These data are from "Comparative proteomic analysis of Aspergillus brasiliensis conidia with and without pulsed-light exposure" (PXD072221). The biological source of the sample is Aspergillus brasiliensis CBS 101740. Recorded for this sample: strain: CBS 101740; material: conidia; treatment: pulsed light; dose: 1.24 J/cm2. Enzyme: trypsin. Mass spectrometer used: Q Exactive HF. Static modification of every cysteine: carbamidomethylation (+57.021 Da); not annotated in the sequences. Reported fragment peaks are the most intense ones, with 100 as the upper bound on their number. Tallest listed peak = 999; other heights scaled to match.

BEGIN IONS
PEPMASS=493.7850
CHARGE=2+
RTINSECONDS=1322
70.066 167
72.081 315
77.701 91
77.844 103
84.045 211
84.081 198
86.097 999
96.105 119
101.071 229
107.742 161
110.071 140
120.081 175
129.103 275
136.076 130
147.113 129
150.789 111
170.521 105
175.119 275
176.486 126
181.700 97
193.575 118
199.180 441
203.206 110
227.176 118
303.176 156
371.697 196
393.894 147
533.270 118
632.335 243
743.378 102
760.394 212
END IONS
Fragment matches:
- 175.119: y1 +R
- 303.176: y2 +Q
- 533.270: y4 +TE
- 632.335: y5 +V
- 760.394: y6 +Q
- 227.176: b2 +IL
- 743.378: y6-NH3
- 371.697: y6-H2O++
- 199.180: a2
- 72.081: immonium V
- 84.045: immonium E-H2O
- 86.097: immonium L/I
- 101.071: immonium Q
Ranking:
  ILQVTEQR (confidence 99%)
PTMs: none
Molecular formula: C42H75N13O14
Calculated mass: 985.5556 Da
Mass error: -0.2 ppm
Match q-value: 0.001
Taxon: Aspergillus brasiliensis
Order taken from the database: T5-E6